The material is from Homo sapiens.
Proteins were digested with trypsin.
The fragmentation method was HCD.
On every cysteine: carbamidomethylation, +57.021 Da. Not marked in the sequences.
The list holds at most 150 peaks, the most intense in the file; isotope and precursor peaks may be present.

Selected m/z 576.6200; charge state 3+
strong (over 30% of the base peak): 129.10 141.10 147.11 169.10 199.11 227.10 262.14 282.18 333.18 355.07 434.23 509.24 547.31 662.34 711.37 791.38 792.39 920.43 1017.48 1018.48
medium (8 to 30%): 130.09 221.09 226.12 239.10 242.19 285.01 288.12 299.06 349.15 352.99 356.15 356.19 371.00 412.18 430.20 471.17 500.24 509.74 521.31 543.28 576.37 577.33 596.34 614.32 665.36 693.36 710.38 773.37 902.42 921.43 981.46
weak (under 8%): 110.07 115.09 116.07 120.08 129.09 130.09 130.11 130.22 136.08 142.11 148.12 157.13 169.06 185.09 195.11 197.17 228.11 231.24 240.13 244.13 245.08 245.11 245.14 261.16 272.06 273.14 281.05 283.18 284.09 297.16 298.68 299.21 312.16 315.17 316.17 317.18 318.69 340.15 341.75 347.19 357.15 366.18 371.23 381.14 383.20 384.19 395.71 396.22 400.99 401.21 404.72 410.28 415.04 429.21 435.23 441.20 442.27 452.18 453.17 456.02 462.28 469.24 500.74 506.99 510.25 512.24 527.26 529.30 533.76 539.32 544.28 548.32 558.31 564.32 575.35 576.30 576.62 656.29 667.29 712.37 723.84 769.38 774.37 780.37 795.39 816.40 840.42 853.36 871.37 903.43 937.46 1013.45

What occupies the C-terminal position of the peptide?
K, lysine.

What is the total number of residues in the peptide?
The peptide is 16 residues long.

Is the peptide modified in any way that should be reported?
Yes. Present: deamidation on N7.

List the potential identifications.
PALKEGN[Deamidated]PEEDLTADK
How sure: 0.99

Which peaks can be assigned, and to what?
{"147.11": "y1", "262.14": "y2", "333.18": "y3", "434.23": "y4", "547.31": "y5", "662.34": "y6", "791.38": "y7", "920.43": "y8", "1017.48": "y9", "509.24": "y9^2+", "723.84": "y13^2+", "169.10": "b2", "282.18": "b3", "410.28": "b4", "539.32": "b5", "596.34": "b6", "298.68": "b6^2+", "711.37": "b7", "356.19": "b7^2+", "404.72": "b8^2+", "937.46": "b9", "469.24": "b9^2+", "533.76": "b10^2+", "129.10": "y1-H2O", "130.09": "y1-NH3", "244.13": "y2-H2O", "245.11": "y2-NH3", "315.17": "y3-H2O", "529.30": "y5-H2O", "773.37": "y7-H2O", "902.42": "y8-H2O", "500.24": "y9-H2O^2+", "521.31": "b5-H2O", "261.16": "b5-H2O^2+", "693.36": "b7-H2O", "347.19": "b7-H2O^2+", "395.71": "b8-H2O^2+", "141.10": "a2", "576.62": "precursor^3+", "199.11": "int PE-CO", "227.10": "int PE", "242.19": "int LK", "245.08": "int ED", "288.12": "int TAD", "356.15": "int PEE", "371.23": "int LKE", "430.20": "int KEGN[Deamidated]", "442.27": "int ALKE", "471.17": "int N[Deamidated]PEE", "130.11": "y1-H2O 13C", "142.11": "a2 13C", "148.12": "y1 13C", "228.11": "int PE 13C", "283.18": "b3 13C", "357.15": "int PEE 13C", "396.22": "b8-H2O^2+ 13C", "435.23": "y4 13C", "500.74": "y9-H2O^2+ 13C", "548.32": "y5 13C", "712.37": "b7 13C", "774.37": "y7-H2O 13C", "792.39": "y7 13C", "903.43": "y8-H2O 13C", "921.43": "y8 13C", "1018.48": "y9 13C"}